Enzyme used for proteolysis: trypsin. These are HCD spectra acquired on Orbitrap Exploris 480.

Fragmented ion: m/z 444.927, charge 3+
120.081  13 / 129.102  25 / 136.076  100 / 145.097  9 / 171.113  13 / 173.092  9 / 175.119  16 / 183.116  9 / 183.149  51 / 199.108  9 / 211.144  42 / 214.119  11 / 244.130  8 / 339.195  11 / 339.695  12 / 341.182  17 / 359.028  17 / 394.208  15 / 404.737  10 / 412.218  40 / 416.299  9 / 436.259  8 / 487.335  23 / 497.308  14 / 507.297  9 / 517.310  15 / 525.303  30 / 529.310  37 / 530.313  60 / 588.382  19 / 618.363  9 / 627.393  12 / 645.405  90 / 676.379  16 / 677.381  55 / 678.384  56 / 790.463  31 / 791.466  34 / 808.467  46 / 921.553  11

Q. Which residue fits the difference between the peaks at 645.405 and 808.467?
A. Delta = 163.062; match: tyrosine (Y) (residue mass 163.063).

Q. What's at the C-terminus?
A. K, that is, lysine.

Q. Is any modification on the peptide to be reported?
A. No.

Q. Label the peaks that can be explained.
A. {"129.102": "y1-H2O", "136.076": "immonium Y", "145.097": "int(TA-CO)", "171.113": "a2", "173.092": "int(TA)", "199.108": "b2", "214.119": "int(AAA)", "244.130": "int(TAA)", "341.182": "b4", "394.208": "b5-H2O", "404.737": "y7++", "412.218": "b5", "416.299": "y3", "487.335": "y4", "497.308": "a6", "507.297": "b6-H2O", "525.303": "b6", "588.382": "y5", "618.363": "y12++", "627.393": "y6-H2O", "645.405": "y6", "790.463": "y7-H2O", "808.467": "y7", "921.553": "y8"}

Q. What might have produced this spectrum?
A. PTAAALYGTALRK, confident